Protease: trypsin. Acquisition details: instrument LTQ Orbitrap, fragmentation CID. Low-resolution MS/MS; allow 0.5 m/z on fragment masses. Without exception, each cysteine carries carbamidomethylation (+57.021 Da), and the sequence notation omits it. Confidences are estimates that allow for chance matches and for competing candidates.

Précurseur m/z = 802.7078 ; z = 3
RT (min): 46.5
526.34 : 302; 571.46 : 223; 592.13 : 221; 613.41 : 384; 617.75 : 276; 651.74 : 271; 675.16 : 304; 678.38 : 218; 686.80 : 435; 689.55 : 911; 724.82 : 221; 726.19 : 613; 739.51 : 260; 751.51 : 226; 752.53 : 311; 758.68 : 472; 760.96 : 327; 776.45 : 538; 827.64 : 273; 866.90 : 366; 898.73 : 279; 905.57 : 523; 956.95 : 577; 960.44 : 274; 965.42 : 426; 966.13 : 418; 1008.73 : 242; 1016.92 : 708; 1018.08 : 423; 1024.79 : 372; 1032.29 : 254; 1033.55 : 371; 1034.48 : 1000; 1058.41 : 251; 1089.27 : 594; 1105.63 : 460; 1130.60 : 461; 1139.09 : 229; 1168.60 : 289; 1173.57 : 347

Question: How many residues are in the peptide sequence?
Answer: The peptide has 21 residues.

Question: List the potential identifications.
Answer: VLQHYQECDKAEESGSGNVQK [near certain, 99%]

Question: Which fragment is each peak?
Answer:
y10+	1034.48
y7+ or y18+++	689.55
b18++	1016.92
y8+	776.45
y9+	905.57
b20++	1130.60
y11+	1105.63
b11++	686.80
y17++	965.42
y18++	1033.55
b9+	1173.57
y13++	675.16
y12++	617.75
b10++	651.74
b6-H2O+ or b12++	751.51

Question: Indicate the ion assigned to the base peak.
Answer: mz=1034.48; ion=y10+; description=the last 10 residues (EESGSGNVQK), charge 1+

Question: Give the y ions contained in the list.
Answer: y8, y9, y10, y11, y12, y13, y17 and y18.

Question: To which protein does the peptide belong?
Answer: Mitochondrial carrier homolog 2 (MTCH2, Q9N285), residues 91 to 111.

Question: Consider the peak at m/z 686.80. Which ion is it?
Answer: m/z 686.80 is b11++: the first 11 residues (VLQHYQECDKA), charge 2+.